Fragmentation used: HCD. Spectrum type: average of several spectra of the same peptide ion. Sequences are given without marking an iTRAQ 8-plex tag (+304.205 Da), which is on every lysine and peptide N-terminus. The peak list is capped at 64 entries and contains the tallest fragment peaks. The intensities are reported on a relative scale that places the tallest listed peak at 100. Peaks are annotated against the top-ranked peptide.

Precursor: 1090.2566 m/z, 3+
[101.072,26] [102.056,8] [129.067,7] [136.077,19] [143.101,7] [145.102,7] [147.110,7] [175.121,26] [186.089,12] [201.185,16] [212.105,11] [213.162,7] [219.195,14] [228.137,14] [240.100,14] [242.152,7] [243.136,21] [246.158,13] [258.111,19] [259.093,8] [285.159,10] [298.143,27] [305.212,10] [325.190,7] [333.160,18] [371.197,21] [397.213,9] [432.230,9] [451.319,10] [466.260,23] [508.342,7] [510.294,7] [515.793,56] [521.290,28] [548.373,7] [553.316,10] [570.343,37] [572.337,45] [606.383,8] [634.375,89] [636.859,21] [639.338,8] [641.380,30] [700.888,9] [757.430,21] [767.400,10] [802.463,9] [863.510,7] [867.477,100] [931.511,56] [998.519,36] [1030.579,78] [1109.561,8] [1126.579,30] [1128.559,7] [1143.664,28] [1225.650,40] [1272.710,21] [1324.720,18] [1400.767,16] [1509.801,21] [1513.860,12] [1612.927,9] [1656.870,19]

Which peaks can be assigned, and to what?
y8	867.477
b3	634.375
b7	1030.579
b6	931.511
y11	1225.650
y5	570.343
y9	998.519
y6	641.380
y10	1126.579
b8	1143.664
b2	521.290
internal PAE	298.143
imm Q	101.072
y1	175.121
internal EI	243.136
internal IEQ	371.197
y14	1509.801
b9	1272.710
internal EQ	258.111
y15	1656.870
internal FGQ	333.160
y12	1324.720
b10	1400.767
internal EQ-H2O	240.100
internal QV	228.137
y2	246.158
internal GQ	186.089
b11	1513.860
internal PN	212.105
internal GQV	285.159
cleaved tag	305.212
y5-NH3	553.316
internal VFGQ	432.230
internal PAEV	397.213
b12	1612.927
b5	802.463
imm E	102.056
internal PAEVIE	639.338
y10-NH3	1109.561
a3	606.383
internal PAEVI	510.294
internal PNI	325.190
internal QL	242.152
internal VI	213.162

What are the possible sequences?
SEIPAEVIEQLVFGQVVQMPEAPNIAR [firm]

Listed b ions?
b2, b3, b5, b6, b7, b8, b9, b10, b11 and b12.

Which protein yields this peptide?
3-ketoacyl-CoA thiolase FadI (fadI, P76503), residues 52 to 78.

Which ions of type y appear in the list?
y1, y2, y5, y6, y8, y9, y10, y11, y12, y14 and y15.

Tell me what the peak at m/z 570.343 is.
The ion observed at m/z 570.343 is y5. It represents the last 5 residues (PNIAR), charge 1+.